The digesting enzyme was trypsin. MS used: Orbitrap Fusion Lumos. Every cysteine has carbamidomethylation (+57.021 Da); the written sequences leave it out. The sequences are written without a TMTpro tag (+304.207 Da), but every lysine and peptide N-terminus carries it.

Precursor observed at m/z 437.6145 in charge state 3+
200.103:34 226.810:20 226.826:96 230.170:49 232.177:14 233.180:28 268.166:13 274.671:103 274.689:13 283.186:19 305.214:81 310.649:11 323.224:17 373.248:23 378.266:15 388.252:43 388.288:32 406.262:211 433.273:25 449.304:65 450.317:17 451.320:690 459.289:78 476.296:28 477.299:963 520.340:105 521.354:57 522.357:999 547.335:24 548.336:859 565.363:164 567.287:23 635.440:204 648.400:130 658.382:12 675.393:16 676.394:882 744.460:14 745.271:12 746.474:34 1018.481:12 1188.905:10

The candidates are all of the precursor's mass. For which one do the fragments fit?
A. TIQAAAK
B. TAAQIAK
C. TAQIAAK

Choice B, TAAQIAK.

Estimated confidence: 98%
Labelled peaks:
200.103: internal AQ
305.214: cleaved tag
378.266: a1
406.262: b1
449.304: a2
451.320: y1
459.289: b2-H2O
477.299: b2
520.340: a3
522.357: y2
548.336: b3
635.440: y3
648.400: a4
658.382: b4-H2O
676.394: b4
746.474: y4-NH3